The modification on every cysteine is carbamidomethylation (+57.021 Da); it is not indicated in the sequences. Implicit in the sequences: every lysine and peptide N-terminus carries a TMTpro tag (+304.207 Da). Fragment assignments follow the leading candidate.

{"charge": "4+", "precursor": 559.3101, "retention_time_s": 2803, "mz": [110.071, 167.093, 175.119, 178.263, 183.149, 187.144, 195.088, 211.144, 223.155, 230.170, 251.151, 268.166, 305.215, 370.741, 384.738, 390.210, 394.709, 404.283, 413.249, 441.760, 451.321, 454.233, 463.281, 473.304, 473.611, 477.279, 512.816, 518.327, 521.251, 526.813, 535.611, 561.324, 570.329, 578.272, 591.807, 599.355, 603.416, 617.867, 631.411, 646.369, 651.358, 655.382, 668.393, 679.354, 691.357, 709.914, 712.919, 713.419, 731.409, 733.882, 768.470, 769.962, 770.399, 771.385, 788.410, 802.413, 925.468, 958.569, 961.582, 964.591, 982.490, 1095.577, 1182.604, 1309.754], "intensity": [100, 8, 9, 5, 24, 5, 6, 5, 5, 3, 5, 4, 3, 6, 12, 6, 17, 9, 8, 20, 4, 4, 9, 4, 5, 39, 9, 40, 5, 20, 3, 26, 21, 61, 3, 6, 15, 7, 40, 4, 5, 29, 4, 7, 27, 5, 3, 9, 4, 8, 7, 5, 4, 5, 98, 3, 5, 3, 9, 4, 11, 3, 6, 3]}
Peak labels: 110.071 imm H, 788.410 y8, 578.272 y6, 518.327 b2, 631.411 b3, 477.279 b7 2+, 655.382 b11 2+, 691.357 y7, 561.324 b9-H2O 2+, 183.149 int(PI-CO), 570.329 b9 2+, 441.760 b6 2+, 526.813 b8 2+, 394.709 y8 2+, 603.416 a3, 384.738 b4 2+, 982.490 y10, 404.283 b1, 175.119 y1, 167.093 int(HG-CO), 413.249 b5 2+, 733.882 y16 2+, 617.867 b10-H2O 2+, 768.470 b4, 1182.604 y12, 390.210 y4, 195.088 int(HG), 771.385 y8-NH3, 211.144 int(PI), 925.468 y9, 223.155 int(IH-CO), 251.151 int(IH), 521.251 y5, 268.166 int(PIG), 770.399 y8-H2O, 454.233 y9-H2O 2+, 305.215 cleaved tag, 802.413 y17 2+, 1309.754 b11, 1095.577 y11, 591.807 y12 2+
Interpretation: VNIHGGAVSLGHPIGMSGAR (very high, 99%)
Mods: only the fixed ones | Formula: C90[13C]7H161N29[15N]2O27S | Calculated monoisotopic mass: 2233.2074 Da | Explained intensity: 86% | Bond coverage: 17 of 19 | Taxon: Mus musculus | Residues whose order the peaks leave open: S17-A19

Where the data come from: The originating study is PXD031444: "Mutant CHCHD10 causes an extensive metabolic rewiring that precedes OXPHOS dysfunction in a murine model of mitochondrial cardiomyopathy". The sample under study is from Mus musculus. Sample conditions: material: heart. Protease: trypsin. Measured on Orbitrap Fusion Lumos (HCD).